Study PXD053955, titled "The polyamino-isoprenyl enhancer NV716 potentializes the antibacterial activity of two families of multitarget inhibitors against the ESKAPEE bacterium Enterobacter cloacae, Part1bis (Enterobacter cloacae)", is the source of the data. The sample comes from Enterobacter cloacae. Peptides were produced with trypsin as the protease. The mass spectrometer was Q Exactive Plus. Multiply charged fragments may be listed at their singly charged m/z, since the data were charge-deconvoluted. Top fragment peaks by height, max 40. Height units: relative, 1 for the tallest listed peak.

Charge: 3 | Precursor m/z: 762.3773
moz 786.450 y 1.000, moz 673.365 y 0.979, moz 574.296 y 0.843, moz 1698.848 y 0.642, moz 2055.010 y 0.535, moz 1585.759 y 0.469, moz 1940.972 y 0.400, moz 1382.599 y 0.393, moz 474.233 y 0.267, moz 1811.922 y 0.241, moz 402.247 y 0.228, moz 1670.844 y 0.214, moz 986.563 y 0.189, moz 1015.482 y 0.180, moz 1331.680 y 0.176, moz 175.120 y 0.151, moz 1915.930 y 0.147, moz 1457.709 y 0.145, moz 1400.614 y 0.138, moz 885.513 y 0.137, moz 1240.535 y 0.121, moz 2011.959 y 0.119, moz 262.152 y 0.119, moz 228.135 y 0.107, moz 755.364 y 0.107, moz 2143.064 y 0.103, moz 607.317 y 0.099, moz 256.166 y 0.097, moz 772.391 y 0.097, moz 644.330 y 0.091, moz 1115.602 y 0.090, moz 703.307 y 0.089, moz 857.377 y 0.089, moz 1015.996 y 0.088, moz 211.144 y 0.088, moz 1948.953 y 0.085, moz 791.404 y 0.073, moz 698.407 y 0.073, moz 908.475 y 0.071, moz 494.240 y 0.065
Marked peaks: 175.120 -> y1 +R; 402.247 -> y3 +NL; 574.296 -> y5 +GD; 673.365 -> y6 +V; 786.450 -> y7 +I; 885.513 -> y8 +V; 986.563 -> y9 +T; 1115.602 -> y10 +E; 1331.680 -> y12 +SE; 1915.930 -> y17; 1015.482 -> y18^2 +N; 2143.064 -> y19 +L; 256.166 -> b3 +AAL; 1400.614 -> b13; 2011.959 -> y18-H2O; 1382.599 -> b13-H2O; 228.135 -> int(LN)
What it could be: {"AALNTM[+15.9949]QAHSEETVIVGDNLR": 0.99}
Modifications: oxidation on M6; Formula: C94H157N29O35S; Calculated monoisotopic mass: 2284.1118 Da; Precursor error: -0.7 ppm; Protein match: Ribonucleotide monophosphatase NagD (nagD, A0AA42QXX0); Precursor neutral mass: 2284.110 Da